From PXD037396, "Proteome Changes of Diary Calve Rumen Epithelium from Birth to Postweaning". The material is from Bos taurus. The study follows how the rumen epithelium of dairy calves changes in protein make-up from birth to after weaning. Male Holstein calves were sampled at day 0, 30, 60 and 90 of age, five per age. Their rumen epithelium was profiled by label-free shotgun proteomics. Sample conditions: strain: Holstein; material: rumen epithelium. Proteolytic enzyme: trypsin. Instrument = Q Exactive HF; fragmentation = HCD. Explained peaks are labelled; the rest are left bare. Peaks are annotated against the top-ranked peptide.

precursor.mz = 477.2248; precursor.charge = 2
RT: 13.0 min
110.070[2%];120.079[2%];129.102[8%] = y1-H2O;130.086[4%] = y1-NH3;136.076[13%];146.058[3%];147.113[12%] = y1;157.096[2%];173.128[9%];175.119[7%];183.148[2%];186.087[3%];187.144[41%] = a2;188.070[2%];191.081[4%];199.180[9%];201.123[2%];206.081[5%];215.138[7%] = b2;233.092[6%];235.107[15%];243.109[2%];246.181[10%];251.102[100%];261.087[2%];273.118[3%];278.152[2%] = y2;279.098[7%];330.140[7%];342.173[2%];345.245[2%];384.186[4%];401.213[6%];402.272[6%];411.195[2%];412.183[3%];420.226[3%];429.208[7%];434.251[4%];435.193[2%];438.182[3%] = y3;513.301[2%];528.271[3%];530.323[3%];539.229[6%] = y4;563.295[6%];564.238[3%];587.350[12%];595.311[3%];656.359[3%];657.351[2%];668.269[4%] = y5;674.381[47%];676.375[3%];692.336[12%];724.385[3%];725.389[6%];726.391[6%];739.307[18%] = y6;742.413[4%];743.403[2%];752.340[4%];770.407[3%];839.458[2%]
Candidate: TLAETC(cam)MK
ID confidence: high, 99%
Other candidates: none in contention
Mods: carbamidomethylation on C6 | Calculated monoisotopic mass: 952.4358 Da | Mass error: -0.8 ppm | Bond coverage: 6 of 7 | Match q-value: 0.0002 | Protein match: Desmocollin-2 (DSC2, P33545) | Organism: Bos taurus | Neutral mass: 952.435 Da